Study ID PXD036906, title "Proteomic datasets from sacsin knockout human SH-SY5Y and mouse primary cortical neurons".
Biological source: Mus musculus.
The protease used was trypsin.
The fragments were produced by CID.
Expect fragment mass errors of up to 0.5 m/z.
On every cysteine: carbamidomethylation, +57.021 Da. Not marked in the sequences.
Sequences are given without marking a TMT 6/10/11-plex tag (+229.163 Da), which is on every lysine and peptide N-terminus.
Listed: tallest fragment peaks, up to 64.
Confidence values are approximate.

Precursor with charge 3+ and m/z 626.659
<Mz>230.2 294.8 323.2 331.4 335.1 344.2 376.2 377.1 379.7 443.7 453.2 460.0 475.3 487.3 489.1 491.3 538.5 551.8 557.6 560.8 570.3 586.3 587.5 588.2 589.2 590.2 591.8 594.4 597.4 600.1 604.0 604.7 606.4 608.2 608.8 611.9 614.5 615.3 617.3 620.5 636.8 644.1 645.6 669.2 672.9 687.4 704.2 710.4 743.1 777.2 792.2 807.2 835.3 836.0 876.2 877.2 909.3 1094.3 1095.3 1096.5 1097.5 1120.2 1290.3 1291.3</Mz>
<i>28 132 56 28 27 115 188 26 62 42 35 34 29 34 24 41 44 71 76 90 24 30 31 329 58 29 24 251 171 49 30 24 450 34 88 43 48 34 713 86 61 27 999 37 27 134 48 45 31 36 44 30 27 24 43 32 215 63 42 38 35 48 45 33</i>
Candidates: {"AWSDDTSQLGPDK": "99%"}
Chemical formula: C76[13C]8H130N18[15N]2O28
Matched intensity: 49%
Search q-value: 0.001
Protein match: General transcription factor IIH subunit 4 (Gtf2h4, O70422)
Location: 129-141
Organism: Mus musculus
Measured neutral mass: 1876.955 Da
Assigned peaks:
y(3)++: 294.8
y(1)+: 376.2
y(1)+ M+1: 377.1
y(6)++: 443.7
b(6)++: 453.2
y(2)+: 491.3
b(8)++: 560.8
y(3)-H2O+: 570.3
y(3)+: 588.2
y(3)+ M+1: 589.2
b(9)++: 617.3
precursor-H2O+++: 620.5
b(10)++: 645.6
y(11)-H2O++: 687.4